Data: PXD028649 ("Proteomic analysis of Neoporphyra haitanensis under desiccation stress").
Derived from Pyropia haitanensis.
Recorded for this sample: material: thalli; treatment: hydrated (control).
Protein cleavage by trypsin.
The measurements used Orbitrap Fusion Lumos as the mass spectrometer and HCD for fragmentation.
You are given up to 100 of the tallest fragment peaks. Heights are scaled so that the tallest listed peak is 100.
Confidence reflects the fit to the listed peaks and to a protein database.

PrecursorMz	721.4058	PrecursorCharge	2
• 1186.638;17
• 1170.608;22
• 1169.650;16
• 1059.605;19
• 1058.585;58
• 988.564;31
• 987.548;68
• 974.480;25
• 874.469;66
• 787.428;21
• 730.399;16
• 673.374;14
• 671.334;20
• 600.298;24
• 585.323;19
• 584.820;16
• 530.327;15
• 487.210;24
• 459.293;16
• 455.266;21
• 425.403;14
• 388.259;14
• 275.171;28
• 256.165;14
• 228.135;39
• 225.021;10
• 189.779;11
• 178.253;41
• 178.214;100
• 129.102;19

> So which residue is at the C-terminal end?
That is lysine (K).

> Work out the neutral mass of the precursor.
Computed: 1440.797 Da. Method: (m/z − 1.00728) × 2.

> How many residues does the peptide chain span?
16 residues long.

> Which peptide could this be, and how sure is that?
GVVQALSDAAAAIAGK
Estimated probability: 99%

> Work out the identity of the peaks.
129.102 -> a(2) | 228.135 -> internal-VQ | 256.165 -> b(3) | 275.171 -> y(3) | 388.259 -> y(4) | 455.266 -> b(5) | 459.293 -> y(5) | 530.327 -> y(6) | 584.820 -> y(13)-H2O++ | 585.323 -> y(13)-NH3++ | 787.428 -> y(9) | 874.469 -> y(10) | 987.548 -> y(11) | 1058.585 -> y(12) | 1186.638 -> y(13)

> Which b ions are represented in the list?
b3 and b5.

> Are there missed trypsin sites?
No.

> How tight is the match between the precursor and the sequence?
The theoretical m/z is 721.4041, which gives an error of +2.4 ppm.

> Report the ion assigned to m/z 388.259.
The identity of the m/z 388.259 peak is y(4): the last 4 residues (IAGK), charge 1+.